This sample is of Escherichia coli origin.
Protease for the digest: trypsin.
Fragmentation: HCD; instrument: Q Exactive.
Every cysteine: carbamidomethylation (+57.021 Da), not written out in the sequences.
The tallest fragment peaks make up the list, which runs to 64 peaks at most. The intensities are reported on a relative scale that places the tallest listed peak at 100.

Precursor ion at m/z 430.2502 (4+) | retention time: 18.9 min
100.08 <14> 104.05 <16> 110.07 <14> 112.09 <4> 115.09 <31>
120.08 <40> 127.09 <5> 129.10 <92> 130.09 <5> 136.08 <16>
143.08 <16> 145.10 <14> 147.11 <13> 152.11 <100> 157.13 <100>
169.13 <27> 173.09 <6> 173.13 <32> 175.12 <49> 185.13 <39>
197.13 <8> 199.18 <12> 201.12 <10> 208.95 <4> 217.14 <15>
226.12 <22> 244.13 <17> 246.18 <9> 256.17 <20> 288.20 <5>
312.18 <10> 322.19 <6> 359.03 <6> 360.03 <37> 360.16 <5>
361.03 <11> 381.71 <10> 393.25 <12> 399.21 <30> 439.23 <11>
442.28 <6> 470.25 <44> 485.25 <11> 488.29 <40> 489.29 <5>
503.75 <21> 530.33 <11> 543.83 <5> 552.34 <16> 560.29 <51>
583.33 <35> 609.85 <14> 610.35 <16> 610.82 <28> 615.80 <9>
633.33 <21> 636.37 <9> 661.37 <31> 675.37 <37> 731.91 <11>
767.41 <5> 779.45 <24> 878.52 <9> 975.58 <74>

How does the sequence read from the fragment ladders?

Precursor m/z = 430.2502, charge = 4+, neutral mass = 1716.972 Da.

Take water plus a proton (19.018) as the start and read the y series from the C-terminus:
y1 175.12: +156.10 = R
y2 312.18: +137.06 = H
y3 399.21: +87.03 = S
y4 470.25: +71.04 = A
y5 583.33: +113.08 = L/I
y? 779.45: +196.12 = tentatively P + V, order unknown
y? 878.52: +99.07 = V
y? 975.58: +97.06 = P
From the final y ion to the whole peptide (MH+): 742.40 = residues not identified by this step

Here is the b series, read from the N-terminus and starting from a proton (1.007):
b2 185.13: +184.12 = tentatively A + L/I, order unknown
b3 256.17: +71.04 = A

Across the two ladders, b 256.17 to the complement of y 975.58: 487.24 = residues not identified by this step

Reading, N- to C-terminus: [184.12 Da]A[487.24 Da]PV[196.12 Da]LASHR (unresolved stretches are given as masses). Any L could be I.

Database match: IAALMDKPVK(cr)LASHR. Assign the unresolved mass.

184.12 Da is IA, whose residues add up to 184.121.
487.24 Da is LMDK, whose residues add up to 487.246.
196.12 Da is K(cr), whose residues add up to 196.121.
The whole peptide comes to 1716.971 Da, against 1716.972 measured.

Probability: 0.99
Fragment assignments:
Imm-M: 104.05
Imm-H: 110.07
Imm-R-NH3: 112.09
internal-AA-CO: 115.09
internal-AA: 143.08
a2: 157.13
internal-PV-CO: 169.13
y1: 175.12
b2: 185.13
internal-PV: 197.13
internal-DK: 244.13
b3: 256.17
y2: 312.18
internal-LMD: 360.16
y6-NH3++: 381.71
internal-PVK(cr): 393.25
y3: 399.21
y4: 470.25
y8++: 488.29
y9-NH3++: 543.83
y9++: 552.34
y5: 583.33
y10++: 609.85
y10++ iso1: 610.35
y11++: 675.37
y12++: 731.91
y6: 779.45
y7: 878.52
y8: 975.58